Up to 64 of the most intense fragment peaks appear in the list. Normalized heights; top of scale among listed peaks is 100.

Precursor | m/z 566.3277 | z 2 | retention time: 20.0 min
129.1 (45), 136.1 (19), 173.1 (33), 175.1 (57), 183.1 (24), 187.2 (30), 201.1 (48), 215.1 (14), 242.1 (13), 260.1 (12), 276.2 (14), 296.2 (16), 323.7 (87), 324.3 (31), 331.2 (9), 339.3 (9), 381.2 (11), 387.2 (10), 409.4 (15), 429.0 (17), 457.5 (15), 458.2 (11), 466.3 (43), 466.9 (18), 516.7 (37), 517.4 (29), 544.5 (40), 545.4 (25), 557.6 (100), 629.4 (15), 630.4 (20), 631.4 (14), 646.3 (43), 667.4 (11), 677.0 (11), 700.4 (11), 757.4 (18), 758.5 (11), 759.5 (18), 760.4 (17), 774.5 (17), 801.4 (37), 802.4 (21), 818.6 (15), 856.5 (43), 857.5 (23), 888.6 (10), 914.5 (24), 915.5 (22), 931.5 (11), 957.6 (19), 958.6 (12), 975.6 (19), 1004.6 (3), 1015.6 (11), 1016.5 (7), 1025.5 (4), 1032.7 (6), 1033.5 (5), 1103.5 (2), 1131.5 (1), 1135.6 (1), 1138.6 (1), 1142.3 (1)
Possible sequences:
* VTLGDTLTRR, 99%
Mass error: +0.1 ppm; Intensity explained: 55%; Backbone bonds with an ion: 9 of 9; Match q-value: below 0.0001; Protein match: Apoptotic chromatin condensation inducer in the nucleus (Acin1, Q9JIX8); Protein's organism: Mus musculus; Neutral mass: 1130.641 Da; Order taken from the database: none
Ions assigned: a2 (173.1), y1 (175.1), b2-H2O (183.1), b2 (201.1), b3-H2O (296.2), y5++ (323.7), y2 (331.2), y6++ (381.2), a5 (458.2), y8++ (466.3), y9++ (516.7), y4 (545.4), precursor-H2O++ (557.6), y5-NH3 (629.4), y5 (646.3), b7 (700.4), b8 (801.4), b8 M+1 (802.4), y7 (818.6), y8-NH3 (914.5), y8 (931.5), b9 (957.6), b9 M+1 (958.6), y9-NH3 (1015.6), y9-NH3 M+1 (1016.5), y9 (1032.7), y9 M+1 (1033.5)

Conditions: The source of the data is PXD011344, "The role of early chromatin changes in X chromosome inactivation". The specimen is from Mus musculus. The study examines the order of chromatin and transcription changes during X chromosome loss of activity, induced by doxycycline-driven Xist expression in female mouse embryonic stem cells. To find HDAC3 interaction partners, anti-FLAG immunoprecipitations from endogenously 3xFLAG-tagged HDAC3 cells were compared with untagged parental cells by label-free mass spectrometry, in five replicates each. Conditions of this sample: strain: TX1072 female embryonic stem cell line or derived clone; material: embryonic stem cell nuclear extract; extract: anti-FLAG immunoprecipitation, on-bead digest. Digested with trypsin. These are HCD spectra acquired on Orbitrap Fusion. The fragment scans are low resolution (about ±0.5 m/z).